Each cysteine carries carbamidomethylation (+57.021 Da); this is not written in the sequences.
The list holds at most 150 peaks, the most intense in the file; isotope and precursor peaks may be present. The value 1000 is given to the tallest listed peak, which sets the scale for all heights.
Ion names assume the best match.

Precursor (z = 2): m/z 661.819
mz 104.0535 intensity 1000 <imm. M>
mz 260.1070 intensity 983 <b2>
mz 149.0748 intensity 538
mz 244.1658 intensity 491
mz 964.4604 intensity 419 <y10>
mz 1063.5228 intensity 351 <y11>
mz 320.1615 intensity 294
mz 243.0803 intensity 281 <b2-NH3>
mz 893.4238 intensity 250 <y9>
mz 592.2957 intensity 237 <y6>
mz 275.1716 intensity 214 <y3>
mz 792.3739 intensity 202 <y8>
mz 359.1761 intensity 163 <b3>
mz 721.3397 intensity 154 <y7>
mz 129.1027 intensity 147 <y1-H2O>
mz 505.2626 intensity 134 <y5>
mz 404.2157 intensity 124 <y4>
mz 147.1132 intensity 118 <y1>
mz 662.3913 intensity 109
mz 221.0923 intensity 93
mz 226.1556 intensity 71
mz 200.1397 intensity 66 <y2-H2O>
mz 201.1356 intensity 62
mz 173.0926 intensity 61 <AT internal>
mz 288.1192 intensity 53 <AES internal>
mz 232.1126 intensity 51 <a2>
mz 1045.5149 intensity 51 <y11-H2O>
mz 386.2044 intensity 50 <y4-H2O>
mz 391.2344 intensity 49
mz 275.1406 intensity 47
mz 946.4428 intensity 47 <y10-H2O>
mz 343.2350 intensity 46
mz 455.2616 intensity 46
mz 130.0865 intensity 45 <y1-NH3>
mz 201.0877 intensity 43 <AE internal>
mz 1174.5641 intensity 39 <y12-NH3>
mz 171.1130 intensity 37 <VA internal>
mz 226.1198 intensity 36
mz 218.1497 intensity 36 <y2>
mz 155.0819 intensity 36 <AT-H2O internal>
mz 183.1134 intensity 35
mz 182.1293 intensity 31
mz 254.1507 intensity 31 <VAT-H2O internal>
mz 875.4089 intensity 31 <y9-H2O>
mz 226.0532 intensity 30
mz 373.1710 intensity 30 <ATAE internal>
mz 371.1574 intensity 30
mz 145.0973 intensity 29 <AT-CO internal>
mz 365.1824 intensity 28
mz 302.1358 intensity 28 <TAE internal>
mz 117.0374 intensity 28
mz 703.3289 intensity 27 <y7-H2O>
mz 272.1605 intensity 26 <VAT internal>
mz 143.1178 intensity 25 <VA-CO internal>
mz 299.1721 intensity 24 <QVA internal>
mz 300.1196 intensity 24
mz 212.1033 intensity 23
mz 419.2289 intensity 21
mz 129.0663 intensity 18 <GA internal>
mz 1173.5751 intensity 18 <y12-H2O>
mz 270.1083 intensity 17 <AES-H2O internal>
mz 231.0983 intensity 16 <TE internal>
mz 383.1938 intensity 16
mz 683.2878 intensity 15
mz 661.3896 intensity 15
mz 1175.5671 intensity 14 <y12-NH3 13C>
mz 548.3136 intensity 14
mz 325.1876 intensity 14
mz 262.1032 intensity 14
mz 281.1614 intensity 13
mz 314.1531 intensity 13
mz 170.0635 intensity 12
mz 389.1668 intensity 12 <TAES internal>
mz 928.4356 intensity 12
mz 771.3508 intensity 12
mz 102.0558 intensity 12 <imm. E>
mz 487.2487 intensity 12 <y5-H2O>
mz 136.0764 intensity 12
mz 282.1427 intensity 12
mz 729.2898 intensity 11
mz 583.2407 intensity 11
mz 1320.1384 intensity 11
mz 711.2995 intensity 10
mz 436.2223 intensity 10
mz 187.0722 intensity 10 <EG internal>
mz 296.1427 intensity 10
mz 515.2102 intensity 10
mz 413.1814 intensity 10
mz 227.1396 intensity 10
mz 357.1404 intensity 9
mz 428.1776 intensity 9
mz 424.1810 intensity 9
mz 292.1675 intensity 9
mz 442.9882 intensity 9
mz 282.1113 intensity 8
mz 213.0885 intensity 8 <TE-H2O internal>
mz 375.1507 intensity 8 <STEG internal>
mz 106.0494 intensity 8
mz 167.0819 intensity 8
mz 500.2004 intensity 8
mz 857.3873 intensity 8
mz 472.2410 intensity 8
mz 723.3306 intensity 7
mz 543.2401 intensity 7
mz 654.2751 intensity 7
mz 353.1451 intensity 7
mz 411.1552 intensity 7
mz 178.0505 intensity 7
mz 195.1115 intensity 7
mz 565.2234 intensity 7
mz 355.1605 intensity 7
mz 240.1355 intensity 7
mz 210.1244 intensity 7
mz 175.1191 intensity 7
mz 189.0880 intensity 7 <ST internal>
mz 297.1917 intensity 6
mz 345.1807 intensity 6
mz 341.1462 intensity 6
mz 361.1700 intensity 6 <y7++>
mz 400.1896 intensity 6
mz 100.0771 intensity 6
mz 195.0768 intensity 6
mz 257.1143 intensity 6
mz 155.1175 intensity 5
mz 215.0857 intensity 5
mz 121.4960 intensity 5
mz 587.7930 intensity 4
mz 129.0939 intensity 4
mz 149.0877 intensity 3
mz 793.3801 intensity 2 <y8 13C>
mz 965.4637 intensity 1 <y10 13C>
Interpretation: MQVATAESTEGAK, probability 99%
Mods: none
Formula: C53H91N15O22S
Calculated mass: 1321.6184 Da
Matched intensity: 69%
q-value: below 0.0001

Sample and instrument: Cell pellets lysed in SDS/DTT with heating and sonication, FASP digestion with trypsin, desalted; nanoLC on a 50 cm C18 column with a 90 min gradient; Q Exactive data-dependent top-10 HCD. Sample conditions: material: cell pellet. Protease for the digest: trypsin. Acquisition was done on Q Exactive.